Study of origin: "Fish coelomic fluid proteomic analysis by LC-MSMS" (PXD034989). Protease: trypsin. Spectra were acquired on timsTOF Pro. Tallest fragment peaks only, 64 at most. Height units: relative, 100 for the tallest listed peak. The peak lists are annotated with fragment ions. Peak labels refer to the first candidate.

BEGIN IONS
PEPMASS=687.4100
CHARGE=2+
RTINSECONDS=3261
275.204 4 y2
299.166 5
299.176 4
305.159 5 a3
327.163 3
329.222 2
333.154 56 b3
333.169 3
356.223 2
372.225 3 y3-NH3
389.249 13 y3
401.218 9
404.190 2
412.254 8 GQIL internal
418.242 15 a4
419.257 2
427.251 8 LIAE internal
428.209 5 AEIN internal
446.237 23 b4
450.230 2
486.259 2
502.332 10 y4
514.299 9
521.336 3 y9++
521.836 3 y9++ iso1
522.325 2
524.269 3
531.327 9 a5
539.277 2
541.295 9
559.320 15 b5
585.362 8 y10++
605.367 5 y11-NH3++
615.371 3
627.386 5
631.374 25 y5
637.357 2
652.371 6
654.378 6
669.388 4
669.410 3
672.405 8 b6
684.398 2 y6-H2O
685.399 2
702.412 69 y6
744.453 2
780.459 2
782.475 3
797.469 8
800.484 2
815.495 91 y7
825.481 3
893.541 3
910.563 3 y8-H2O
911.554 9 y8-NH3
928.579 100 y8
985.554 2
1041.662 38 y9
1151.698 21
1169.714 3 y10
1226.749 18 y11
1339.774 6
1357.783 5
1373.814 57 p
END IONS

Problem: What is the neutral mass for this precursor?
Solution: 1372.805 Da, which is the difference m/z − 1.00728 multiplied by 2.

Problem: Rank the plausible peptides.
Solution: FGQILIAEINKK
How sure: almost certain, 99%

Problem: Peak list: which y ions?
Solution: y2, y3, y4, y5, y6, y7, y8, y9, y10 and y11.